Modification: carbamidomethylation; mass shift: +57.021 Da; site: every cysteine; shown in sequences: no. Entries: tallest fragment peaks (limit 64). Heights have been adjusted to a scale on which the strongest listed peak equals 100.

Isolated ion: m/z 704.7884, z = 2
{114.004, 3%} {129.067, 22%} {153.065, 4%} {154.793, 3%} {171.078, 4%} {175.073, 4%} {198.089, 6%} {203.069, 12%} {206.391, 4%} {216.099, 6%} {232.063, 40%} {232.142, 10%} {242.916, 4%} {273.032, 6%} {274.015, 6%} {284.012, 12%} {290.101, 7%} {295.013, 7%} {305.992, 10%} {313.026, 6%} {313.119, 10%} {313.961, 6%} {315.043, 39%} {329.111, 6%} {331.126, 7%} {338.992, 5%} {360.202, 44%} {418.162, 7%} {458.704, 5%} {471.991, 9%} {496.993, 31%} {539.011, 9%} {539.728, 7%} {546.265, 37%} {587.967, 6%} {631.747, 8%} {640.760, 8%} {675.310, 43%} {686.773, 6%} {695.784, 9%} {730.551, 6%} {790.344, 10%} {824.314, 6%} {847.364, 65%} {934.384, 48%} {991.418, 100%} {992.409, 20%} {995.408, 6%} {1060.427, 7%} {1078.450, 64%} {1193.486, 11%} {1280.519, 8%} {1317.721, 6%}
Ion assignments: b2 129.07, int SD-CO 175.07, b3-H2O 198.09, int SD 203.07, b3 216.10, y2 232.14, int SDS 290.10, b4-H2O 313.12, b4 331.13, y4 360.20, b5 418.16, y10-H2O(2+) 458.70, y12(2+) 539.73, y6 546.27, y14-H2O(2+) 631.75, y14(2+) 640.76, y7 675.31, prec-H2O(2+) 695.78, y8 790.34, y9 847.36, y10 934.38, y11 991.42, y12-H2O 1060.43, y12 1078.45, y13 1193.49, y14 1280.52
Peptide: GASDSGSGDEGEGAGR
Confidence: 0.99
Modifications: none
Chemical formula: C51H81N19O28
Calculated mass: 1407.5498 Da
Precursor mass error: +8.8 ppm
Intensity explained: 68%
Bond coverage: 11 of 15
From protein: Cadherin-related family member 5 (CDHR5, Q9HBB8)
Protein positions: 815-830
Neutral mass: 1407.562 Da

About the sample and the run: The biological material was derived from Homo sapiens. Fragmented by HCD.